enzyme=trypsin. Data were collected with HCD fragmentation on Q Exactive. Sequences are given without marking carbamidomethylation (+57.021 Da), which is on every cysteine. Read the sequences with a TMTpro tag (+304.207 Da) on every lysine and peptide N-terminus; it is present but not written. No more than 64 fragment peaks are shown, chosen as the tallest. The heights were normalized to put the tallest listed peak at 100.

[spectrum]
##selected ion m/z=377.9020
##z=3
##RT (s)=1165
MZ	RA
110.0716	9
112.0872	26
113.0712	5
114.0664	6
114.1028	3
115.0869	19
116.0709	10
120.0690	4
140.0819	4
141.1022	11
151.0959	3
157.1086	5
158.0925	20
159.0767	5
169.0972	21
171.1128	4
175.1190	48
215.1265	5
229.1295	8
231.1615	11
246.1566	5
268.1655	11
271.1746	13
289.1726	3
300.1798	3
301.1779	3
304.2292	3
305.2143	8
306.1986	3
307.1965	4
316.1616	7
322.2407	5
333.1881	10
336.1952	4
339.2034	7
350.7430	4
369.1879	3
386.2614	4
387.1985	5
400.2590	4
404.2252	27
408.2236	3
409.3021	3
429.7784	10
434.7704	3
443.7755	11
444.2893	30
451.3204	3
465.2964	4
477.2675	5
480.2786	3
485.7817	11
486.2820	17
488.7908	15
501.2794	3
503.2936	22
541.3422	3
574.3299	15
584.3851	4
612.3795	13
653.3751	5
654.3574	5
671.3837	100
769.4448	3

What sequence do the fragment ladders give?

Precursor neutral mass is 1130.684 Da (m/z 377.9020, charge state 3+).

With water plus a proton (19.018) as the starting point, the y ladder from the C-terminus reads:
y1 175.1190: +156.1012 = R
y2 246.1566: +71.0376 = A
y3 333.1881: +87.0315 = S
y4 404.2252: +71.0371 = A
y5 503.2936: +99.0684 = V
y6 574.3299: +71.0363 = A
y7 671.3837: +97.0538 = P
Subtracting the last y ion from MH+: 460.31 = R with the terminal +304.21

The matched peptide reads RPAVASAR and has a calculated mass of 1130.684 Da.

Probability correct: 99%
Ions assigned: {"R-NH3 immonium": 112.0872, "PA-CO internal": 141.1022, "y1-H2O": 157.1086, "y1-NH3": 158.0925, "AS internal": 159.0767, "PA internal": 169.0972, "AV internal": 171.1128, "y1": 175.1190, "y2-NH3": 229.1295, "b1 2+": 231.1615, "y2": 246.1566, "PAV internal": 268.1655, "b2-NH3 2+": 271.1746, "cleaved tag": 305.2143, "b3-H2O 2+": 306.1986, "y3-NH3": 316.1616, "y3": 333.1881, "y7 2+": 336.1952, "PAVA internal": 339.2034, "y4-NH3": 387.1985, "b5 2+": 400.2590, "y4": 404.2252, "b6-H2O 2+": 434.7704, "b6 2+": 443.7755, "y5": 503.2936, "b2-NH3": 541.3422, "y6": 574.3299, "b3-NH3": 612.3795, "y7-H2O": 653.3751, "y7-NH3": 654.3574, "y7": 671.3837}